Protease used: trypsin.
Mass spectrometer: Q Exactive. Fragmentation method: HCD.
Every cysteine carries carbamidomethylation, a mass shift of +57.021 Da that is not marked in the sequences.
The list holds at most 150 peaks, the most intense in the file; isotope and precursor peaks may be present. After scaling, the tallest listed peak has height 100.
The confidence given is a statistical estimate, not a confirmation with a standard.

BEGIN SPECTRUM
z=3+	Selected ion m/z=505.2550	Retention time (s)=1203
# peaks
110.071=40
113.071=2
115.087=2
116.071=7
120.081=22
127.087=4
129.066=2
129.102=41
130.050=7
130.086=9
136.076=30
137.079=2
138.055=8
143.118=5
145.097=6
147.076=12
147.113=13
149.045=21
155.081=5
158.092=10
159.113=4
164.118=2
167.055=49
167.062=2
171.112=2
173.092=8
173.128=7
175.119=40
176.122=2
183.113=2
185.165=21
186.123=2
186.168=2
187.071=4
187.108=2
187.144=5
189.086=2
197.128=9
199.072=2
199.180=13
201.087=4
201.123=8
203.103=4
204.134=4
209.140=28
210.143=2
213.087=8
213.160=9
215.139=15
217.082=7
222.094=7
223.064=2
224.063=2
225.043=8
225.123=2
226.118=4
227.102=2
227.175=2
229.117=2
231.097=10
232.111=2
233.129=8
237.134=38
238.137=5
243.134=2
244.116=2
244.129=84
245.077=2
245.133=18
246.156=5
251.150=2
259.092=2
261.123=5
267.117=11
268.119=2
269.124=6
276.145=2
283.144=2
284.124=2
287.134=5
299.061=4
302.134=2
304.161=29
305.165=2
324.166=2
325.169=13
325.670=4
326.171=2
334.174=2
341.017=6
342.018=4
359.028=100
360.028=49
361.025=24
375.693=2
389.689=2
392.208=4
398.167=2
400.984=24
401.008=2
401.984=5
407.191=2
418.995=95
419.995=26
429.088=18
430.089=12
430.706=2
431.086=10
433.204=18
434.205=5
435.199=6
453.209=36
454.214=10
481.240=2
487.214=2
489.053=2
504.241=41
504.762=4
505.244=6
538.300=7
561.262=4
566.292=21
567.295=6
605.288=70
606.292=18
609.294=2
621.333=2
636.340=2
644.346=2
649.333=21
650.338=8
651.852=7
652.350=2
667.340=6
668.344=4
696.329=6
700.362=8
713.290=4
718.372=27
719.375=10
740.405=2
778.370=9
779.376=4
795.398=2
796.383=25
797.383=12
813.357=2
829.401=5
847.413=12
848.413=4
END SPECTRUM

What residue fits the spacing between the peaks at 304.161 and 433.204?
The interval measures 129.043 and matches glutamate (E), residue mass 129.043.

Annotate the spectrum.
110.071  immonium H
158.092  y1-NH3
175.119  y1
176.122  y1 M+1
209.140  a2
210.143  a2 M+1
237.134  b2
238.137  b2 M+1
284.124  int TAE-H2O
287.134  y2-NH3
302.134  int TAE
304.161  y2
305.165  y2 M+1
324.166  b3
325.169  b6-H2O^2
325.670  b6-H2O^2 M+1
326.171  b6-H2O^2 M+2
334.174  b6^2
389.689  b7-H2O^2
433.204  y3
434.205  y3 M+1
435.199  b4-H2O
453.209  b4
454.214  b4 M+1
487.214  y4-NH3
538.300  a5
566.292  b5
567.295  b5 M+1
605.288  y5
606.292  y5 M+1
649.333  b6-H2O
650.338  b6-H2O M+1
667.340  b6
668.344  b6 M+1
700.362  y6-H2O
718.372  y6
719.375  y6 M+1
778.370  b7-H2O
779.376  b7-H2O M+1
796.383  b7
797.383  b7 M+1
829.401  y7-H2O
847.413  y7
848.413  y7 M+1

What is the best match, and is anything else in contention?
HVSEITELTAEER (secure, 99%)

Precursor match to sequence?
We calculate m/z 505.2546, so the error is +0.8 ppm.

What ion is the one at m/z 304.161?
For m/z 304.161, the assignment is y2: the last 2 residues (ER), charge 1+.

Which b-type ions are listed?
b2, b3, b4, b5, b6 and b7.

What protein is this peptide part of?
Histidine triad domain protein (RIL182_00960, C7G666), residues 48 to 60.